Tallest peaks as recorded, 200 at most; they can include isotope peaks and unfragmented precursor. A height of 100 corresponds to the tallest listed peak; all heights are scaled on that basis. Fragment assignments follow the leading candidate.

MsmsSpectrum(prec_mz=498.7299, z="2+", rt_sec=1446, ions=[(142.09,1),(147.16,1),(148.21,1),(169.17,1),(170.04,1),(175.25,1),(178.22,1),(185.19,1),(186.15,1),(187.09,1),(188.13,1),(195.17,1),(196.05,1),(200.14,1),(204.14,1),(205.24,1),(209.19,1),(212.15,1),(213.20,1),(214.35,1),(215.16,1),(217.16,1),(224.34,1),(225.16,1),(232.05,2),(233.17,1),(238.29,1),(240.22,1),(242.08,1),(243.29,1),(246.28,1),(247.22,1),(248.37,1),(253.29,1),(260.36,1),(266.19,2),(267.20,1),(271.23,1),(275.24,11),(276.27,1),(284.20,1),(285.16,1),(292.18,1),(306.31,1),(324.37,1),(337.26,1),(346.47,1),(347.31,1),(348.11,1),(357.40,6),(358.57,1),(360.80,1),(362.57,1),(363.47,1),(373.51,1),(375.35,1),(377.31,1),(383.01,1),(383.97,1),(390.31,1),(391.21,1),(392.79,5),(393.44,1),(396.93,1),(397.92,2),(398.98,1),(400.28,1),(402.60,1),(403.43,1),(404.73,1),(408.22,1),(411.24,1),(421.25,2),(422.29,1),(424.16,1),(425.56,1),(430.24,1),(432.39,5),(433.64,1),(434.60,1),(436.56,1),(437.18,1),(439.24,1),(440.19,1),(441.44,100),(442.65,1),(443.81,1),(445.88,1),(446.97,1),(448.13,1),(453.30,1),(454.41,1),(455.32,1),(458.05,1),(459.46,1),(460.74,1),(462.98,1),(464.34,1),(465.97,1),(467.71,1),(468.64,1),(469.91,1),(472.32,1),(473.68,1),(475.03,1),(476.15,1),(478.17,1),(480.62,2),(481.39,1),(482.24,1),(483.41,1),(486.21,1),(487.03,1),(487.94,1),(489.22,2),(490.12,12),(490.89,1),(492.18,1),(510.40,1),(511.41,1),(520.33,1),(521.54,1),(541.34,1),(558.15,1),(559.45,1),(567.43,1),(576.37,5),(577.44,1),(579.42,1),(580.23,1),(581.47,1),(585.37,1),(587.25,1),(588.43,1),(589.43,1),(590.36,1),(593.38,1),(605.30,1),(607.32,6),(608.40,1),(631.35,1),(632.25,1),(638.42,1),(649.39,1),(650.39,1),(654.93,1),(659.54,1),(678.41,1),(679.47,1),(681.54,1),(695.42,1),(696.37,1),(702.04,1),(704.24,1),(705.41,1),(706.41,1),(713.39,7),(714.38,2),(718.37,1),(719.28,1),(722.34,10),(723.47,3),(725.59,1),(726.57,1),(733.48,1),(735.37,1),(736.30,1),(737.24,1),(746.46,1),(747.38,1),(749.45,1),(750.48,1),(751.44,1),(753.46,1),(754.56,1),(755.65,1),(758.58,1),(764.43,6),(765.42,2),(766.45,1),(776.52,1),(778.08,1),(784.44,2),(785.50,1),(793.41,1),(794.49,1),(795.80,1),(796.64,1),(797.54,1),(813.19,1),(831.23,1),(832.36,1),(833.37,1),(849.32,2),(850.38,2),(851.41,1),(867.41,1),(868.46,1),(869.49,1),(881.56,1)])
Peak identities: y3+ +AGK 275.24; y5+ +WD 576.37; y6+ +H 713.39; y6++ 357.40; y7++ +A 392.79; y8++ +P 441.44; b4+ 421.25; b5+ +W 607.32; b6+ +D 722.34; y8-H2O++ 432.39; prec-H2O++ 490.12; b4+ isotope 422.29; y5+ isotope 577.44; b5+ isotope 608.40; y6+ isotope 714.38; b6+ isotope 723.47
Candidate sequences:
1. DPAHWDAGK - firm, 99%
Molecular formula: C44H61N13O14 | Calculated monoisotopic mass: 995.4461 Da | Precursor mass error: -0.8 ppm | Explained intensity: 73% | Cleavages seen: 6 of 8 | Source protein: Orotate phosphoribosyltransferase (pyrE, Q8A1D5) | Position in protein: 204-212 | Order not fixed by the main ion series: A7-K9

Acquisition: The sample originates from Bacteroides thetaiotaomicron. Experimental condition: strain: 3731. Digestion of the proteins employed trypsin. Run on LTQ Orbitrap Classic, fragmented with CID. The fragment scans are low resolution (about ±0.5 m/z).